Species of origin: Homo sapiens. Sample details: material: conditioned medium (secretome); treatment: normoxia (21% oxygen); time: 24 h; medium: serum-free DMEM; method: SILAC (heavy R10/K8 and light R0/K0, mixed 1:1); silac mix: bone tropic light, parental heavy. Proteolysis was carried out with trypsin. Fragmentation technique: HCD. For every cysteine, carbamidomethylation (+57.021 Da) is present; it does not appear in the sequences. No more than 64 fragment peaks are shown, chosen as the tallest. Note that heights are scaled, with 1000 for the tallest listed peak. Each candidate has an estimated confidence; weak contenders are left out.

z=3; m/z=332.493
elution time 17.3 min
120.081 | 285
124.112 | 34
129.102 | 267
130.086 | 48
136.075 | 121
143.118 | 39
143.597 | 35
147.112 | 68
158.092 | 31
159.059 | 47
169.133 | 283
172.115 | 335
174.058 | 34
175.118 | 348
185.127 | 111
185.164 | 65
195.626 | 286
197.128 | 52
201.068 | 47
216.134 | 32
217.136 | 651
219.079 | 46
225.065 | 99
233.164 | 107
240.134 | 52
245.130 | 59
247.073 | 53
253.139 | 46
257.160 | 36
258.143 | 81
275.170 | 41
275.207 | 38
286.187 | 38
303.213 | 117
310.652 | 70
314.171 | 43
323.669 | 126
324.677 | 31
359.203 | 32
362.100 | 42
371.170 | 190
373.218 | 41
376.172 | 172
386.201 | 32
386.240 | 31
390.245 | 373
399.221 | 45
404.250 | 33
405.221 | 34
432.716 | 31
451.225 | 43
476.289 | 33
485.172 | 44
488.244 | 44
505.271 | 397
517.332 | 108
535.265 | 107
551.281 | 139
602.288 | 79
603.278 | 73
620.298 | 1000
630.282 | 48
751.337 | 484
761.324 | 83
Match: MIMDDSKR
P(correct): 99%
Other candidates: none found
Modifications: none; Chemical formula: C39H70N12O14S2; Monoisotopic mass: 994.4576 Da; Explained intensity: 56%; Bonds covered: 7 of 7; Taxon: Homo sapiens; Precursor neutral mass: 994.457 Da
Matched peaks: 143.597 y2-NH3(2+), 158.092 y1-NH3, 175.118 y1, 195.626 y3(2+), 216.134 int SK, 217.136 a2, 219.079 int MD-CO, 245.130 b2, 247.073 int MD, 253.139 y4(2+), 286.187 y2-NH3, 303.213 y2, 310.652 y5(2+), 362.100 int MDD, 373.218 y3-NH3, 376.172 b3, 390.245 y3, 432.716 y7(2+), 488.244 y4-NH3, 505.271 y4, 602.288 y5-H2O, 620.298 y5, 751.337 y6